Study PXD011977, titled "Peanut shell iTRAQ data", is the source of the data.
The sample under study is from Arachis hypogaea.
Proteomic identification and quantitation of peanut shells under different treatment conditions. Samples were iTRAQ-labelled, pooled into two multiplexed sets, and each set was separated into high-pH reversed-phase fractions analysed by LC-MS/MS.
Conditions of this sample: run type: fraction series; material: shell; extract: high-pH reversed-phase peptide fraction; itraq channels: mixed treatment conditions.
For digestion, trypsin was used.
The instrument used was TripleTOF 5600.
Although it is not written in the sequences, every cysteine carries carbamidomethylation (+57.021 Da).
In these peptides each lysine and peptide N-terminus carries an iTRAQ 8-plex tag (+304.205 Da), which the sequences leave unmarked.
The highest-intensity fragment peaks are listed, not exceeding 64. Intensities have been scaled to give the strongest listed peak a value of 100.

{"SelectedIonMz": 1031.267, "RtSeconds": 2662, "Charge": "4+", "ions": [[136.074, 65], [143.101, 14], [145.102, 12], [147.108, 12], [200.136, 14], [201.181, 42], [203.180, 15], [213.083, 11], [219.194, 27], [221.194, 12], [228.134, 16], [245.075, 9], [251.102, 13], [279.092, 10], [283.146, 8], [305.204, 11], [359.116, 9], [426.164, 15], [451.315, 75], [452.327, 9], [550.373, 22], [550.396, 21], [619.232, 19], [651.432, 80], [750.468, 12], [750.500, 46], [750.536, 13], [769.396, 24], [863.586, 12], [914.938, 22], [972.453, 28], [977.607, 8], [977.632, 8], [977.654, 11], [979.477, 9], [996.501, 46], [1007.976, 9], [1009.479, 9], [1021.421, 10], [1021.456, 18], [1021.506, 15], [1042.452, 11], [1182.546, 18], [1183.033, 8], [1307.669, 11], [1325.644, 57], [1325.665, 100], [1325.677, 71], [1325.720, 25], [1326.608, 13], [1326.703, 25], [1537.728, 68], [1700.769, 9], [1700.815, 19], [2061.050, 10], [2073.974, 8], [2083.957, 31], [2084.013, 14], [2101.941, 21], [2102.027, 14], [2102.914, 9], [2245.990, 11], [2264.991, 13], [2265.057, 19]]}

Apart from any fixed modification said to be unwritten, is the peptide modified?
Yes, it is modified: deamidation on N14.

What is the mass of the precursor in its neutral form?
4121.039 Da, where the mass equals 4 times (m/z − 1.00728).

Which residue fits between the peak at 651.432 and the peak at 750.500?
A difference of 99.068 is observed; it matches valine (V), residue mass 99.068.

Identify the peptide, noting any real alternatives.
SFGREDITDPDYQN[Deamidated]ASYVFYDENLNLVTVK (confidence 98%)

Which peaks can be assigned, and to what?
immonium Y 136.07 | internal NL 228.13 | internal ED 245.08 | internal SY 251.10 | internal FYD 426.16 | y1 451.32 | y2 550.40 | internal PDYQN[Deamidated] 619.23 | y3 651.43 | y4 750.50 | y5 863.59 | b13(2+) 914.94 | b14(2+) 972.45 | y6 977.63 | b6-17 979.48 | b6 996.50 | b15(2+) 1007.98 | b18(2+) 1182.55 | b9-18 1307.67 | b9 1325.67 | b11 1537.73 | b12 1700.82 | a16 2073.97 | b16-18 2083.96 | b16 2101.94 | b17 2265.06

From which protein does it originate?
Tyrosinase copper-binding domain-containing protein (Ahy_A03g010959, A0A445DP80), residues 366 to 395 (not unique: other genes encoding it, 1).

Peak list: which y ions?
y1, y2, y3, y4, y5 and y6.

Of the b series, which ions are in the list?
b6, b9, b11, b12, b13, b14, b15, b16, b17 and b18.